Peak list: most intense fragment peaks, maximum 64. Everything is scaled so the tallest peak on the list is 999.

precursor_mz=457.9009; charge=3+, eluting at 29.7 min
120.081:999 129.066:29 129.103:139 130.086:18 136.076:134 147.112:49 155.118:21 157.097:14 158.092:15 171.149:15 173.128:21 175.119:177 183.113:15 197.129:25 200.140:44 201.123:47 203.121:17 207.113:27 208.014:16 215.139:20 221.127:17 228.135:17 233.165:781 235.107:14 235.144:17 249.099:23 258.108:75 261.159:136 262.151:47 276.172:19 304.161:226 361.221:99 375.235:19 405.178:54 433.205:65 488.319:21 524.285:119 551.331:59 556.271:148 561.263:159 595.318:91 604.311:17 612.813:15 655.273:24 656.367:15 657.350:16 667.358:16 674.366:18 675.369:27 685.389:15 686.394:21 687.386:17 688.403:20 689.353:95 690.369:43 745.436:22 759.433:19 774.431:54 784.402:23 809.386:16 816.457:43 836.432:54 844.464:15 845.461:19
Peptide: FLSSTFKQEER (confidence 99%)
Formula: C61H94N16O20 | Backbone bonds with an ion: 8 of 10 | Organism: Homo sapiens
Peak labels: 120.081 -> immonium F; 233.165 -> a2; 304.161 -> y2; 175.119 -> y1; 561.263 -> y4; 556.271 -> y9++; 261.159 -> b2; 689.353 -> y5; 258.108 -> int(QE); 433.205 -> y3; 836.432 -> y6; 201.123 -> int(LS); 173.128 -> int(LS-CO); 276.172 -> int(FK); 158.092 -> y1-NH3; 183.113 -> int(LS-H2O); 612.813 -> y10++

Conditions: The sample under study is from Homo sapiens. Fragmentation type: HCD.